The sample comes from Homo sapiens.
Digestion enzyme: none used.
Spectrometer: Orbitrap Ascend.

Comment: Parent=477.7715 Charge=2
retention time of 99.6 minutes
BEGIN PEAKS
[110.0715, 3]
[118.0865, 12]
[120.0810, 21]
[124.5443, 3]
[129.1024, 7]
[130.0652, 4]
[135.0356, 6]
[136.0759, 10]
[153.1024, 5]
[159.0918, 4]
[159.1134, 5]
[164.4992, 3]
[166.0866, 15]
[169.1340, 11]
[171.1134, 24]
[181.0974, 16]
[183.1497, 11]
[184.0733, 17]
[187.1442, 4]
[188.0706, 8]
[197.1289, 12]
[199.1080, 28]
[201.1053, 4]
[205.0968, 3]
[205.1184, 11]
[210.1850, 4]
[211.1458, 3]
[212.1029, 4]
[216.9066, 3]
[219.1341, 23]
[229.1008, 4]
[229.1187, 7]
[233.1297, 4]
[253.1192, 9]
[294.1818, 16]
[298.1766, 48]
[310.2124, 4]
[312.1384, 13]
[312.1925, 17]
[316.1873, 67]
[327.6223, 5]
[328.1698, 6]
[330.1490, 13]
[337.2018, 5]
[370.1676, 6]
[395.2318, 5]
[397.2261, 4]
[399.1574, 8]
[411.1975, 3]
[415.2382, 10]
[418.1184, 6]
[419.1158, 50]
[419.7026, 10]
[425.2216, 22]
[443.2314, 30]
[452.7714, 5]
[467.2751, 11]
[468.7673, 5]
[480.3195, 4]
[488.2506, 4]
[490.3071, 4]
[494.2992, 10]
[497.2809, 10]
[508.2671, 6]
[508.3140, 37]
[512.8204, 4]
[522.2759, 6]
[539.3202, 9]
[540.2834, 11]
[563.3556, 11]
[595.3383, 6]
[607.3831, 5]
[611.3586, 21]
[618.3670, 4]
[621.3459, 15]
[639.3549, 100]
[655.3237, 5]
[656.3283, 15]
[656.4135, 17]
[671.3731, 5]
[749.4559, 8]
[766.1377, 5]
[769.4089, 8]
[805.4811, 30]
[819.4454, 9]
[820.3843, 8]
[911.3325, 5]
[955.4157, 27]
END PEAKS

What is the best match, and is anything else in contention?
MPTLPVPTV
ID confidence: 99%

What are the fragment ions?
639.3549 [b(6)], 316.1873 [y(3)], 298.1766 [y(3)-H2O], 508.3140 [PTLPV internal], 805.4811 [y(8)-H2O], 443.2314 [b(4)], 219.1341 [y(2)], 425.2216 [b(4)-H2O], 611.3586 [a(6)], 312.1925 [PTL internal], 294.1818 [PVP internal], 621.3459 [b(6)-H2O], 330.1490 [b(3)], 312.1384 [b(3)-H2O], 118.0865 [y(1)], 540.2834 [b(5)], 494.2992 [y(5)-H2O], 415.2382 [a(4)], 819.4454 [b(8)-H2O], 522.2759 [b(5)-H2O], 395.2318 [PVPT internal], 468.7673 [precursor-H2O^2+], 607.3831 [y(6)-H2O], 229.1008 [b(2)], 310.2124 [LPV internal], 201.1053 [a(2)]

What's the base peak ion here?
m/z 639.3549 = b(6); the first 6 residues (MPTLPV), charge 1+.